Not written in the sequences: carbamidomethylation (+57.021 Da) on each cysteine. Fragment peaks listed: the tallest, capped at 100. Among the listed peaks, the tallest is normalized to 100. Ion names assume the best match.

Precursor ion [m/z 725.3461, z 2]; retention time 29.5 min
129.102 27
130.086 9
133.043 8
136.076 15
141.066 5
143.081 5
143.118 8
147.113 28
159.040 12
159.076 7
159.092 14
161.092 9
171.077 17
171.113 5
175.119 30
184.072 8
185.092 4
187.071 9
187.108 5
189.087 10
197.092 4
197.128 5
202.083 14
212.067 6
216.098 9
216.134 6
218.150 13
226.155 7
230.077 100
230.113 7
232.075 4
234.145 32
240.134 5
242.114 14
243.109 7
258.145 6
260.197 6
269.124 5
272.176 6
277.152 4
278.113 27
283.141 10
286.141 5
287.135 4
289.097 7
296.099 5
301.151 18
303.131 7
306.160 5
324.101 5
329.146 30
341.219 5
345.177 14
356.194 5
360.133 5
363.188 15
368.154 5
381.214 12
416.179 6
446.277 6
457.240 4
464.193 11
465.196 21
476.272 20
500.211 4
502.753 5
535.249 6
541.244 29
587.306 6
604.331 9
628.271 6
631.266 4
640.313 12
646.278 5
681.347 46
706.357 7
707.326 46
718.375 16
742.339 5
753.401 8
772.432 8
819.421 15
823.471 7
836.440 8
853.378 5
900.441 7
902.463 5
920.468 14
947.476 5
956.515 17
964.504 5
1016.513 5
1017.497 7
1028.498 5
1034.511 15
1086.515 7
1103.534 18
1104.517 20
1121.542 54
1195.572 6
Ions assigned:
147.113	y1 +K
234.145	y2 +S
363.188	y3 +E
476.272	y4 +L
604.331	y5 +Q
718.375	y6 +N
819.421	y7 +T
920.468	y8 +T
1034.511	y9 +N
1121.542	y10 +S
159.040	b1 +(carb)-D
230.077	b2 +A
329.146	b3 +V
416.179	b4 +S
631.266	b6 +NT
129.102	y1-H2O
130.086	y1-NH3
216.134	y2-H2O
345.177	y3-H2O
587.306	y5-NH3
902.463	y8-H2O
1103.534	y10-H2O
1104.517	y10-NH3
212.067	b2-H2O
202.083	a2
301.151	a3
143.118	int. AV-CO
171.113	int. AV
187.108	int. VS
216.098	int. NT
240.134	int. AVS-H2O
243.109	int. NQ
258.145	int. AVS
303.131	int. SNT
356.194	int. NQL
457.240	int. TNQL
Sequences that fit:
  (carb)-DAVSNTTNQLESK (firm)
Modifications: carbamylation on the N-terminus
Molecular formula: C57H96N18O26
Share of listed intensity explained: 48%
Bonds covered: 12 of 12
Source protein: Kinectin (KTN1, Q86UP2)
Position in protein: 431-443
Measured neutral mass: 1448.678 Da
Order taken from the database: none

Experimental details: Sample source (organism): Homo sapiens. Conditions of this sample: clinical group: histologically normal; time: adult; material: monocytes; extract: basic reversed-phase peptide fractionation; method: basic reversed-phase fractionation, LTQ Orbitrap Elite; fraction: 11. Digestion of the proteins employed trypsin. Note that fragmentation was by HCD.